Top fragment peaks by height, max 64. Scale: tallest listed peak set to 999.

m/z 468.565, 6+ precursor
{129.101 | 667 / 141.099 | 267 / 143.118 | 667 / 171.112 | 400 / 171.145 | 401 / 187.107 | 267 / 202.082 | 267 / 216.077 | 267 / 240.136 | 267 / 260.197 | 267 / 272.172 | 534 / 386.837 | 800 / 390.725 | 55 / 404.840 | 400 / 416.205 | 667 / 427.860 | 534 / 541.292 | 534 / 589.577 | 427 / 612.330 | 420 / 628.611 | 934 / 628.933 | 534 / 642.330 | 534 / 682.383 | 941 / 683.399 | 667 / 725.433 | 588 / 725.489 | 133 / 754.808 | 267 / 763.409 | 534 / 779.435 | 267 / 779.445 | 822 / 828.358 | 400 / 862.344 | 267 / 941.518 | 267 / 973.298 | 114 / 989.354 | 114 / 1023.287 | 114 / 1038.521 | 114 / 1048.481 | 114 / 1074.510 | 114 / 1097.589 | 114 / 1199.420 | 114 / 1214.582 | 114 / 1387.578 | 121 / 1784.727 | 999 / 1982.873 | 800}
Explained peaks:
272.172: y2 +PR
642.330: y6
828.358: y14^2
1784.727: y15 +E
628.611: y16^3 +V
1982.873: y17 +V
1048.481: y18^2 +I
171.112: b2 +VA
240.136: b3-H2O
1074.510: b19-NH3^2
143.118: a2
Matches:
  VASVKEPIVVEDHEHDQDHNAGQPR | very likely, 90%
Chemical formula: C118H184N38O42; Explained intensity: 32%; Neutral mass: 2805.346 Da; Stretches of unproven order: V1-A2, S3-P7, D12-H19, N20-Q23, P24-R25

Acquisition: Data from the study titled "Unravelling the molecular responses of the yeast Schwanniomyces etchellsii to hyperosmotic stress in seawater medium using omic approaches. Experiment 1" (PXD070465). Sample details: organism: Schwanniomyces etchellsii; strain: CECT 11406; material: yeast cells. The digest was prepared with trypsin. Instrument: TripleTOF 6600+.